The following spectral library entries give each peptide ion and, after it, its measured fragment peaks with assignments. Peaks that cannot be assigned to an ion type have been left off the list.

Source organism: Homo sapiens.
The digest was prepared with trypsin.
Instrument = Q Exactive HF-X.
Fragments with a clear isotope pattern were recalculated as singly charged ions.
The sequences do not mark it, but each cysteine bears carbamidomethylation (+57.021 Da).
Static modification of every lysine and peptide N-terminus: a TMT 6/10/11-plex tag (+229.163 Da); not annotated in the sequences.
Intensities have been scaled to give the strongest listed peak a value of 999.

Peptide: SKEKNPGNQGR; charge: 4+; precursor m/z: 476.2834
112.087   16 imm. R-NH3
158.092   16 y1-NH3
175.119   47 y1
230.170   47 intact tag
314.662   10 y6++
531.263   13 y5
628.315   52 y6
803.504   17 b3
1160.760   13 b4
1246.808   30 a5
1274.803   82 b5
1428.876   48 b7
1514.924   13 a8
1542.920   68 b8
1642.984   17 a9
1670.979   17 b9
1902.111   999 parent
Est. probability: 99%